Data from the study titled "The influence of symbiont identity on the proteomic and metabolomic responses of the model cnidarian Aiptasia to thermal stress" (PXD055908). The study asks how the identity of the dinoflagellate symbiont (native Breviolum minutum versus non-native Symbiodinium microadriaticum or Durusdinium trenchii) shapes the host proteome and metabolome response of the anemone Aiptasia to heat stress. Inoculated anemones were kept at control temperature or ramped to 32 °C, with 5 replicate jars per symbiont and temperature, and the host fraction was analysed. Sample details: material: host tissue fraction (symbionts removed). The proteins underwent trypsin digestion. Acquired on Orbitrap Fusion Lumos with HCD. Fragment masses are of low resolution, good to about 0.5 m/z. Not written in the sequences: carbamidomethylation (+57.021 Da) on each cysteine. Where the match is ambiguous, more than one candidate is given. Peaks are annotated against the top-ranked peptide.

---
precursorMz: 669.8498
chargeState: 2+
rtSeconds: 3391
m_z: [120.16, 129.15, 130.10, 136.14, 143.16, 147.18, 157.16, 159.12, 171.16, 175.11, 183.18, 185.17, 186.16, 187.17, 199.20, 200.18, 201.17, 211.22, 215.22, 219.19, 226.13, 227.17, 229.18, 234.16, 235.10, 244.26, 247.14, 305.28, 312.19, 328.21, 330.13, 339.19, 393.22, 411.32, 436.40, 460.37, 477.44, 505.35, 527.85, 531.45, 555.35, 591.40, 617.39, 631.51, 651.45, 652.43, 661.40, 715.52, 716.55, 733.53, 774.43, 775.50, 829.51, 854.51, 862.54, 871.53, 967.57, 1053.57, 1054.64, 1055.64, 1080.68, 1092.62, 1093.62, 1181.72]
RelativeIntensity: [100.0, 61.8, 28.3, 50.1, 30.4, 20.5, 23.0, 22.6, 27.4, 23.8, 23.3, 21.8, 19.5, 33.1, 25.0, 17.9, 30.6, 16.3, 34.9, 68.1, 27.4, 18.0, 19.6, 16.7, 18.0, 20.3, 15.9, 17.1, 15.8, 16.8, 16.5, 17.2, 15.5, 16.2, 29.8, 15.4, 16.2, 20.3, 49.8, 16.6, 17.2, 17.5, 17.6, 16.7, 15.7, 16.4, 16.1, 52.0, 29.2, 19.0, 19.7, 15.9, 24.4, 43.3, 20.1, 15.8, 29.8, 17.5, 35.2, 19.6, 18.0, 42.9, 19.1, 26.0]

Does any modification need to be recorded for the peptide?
The answer is no.

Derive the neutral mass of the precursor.
Subtract 1.00728 from the m/z and multiply the result by 2: 1337.685 Da.

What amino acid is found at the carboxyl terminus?
K (lysine).

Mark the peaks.
129.15 y1-H2O; 147.18 y1; 219.19 a2; 229.18 b2-H2O; 247.14 b2; 305.28 y3; 477.44 b4; 505.35 y5; 715.52 y7; 716.55 y7 isotope; 862.54 y8; 1092.62 y10; 1093.62 y10 isotope

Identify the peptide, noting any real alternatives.
FVDDFPLTVTGK
Estimated confidence: near certain

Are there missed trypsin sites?
Missed cleavages: none.

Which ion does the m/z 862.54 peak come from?
The peak at m/z 862.54 comes from y8, that is, the last 8 residues (FPLTVTGK), charge 1+.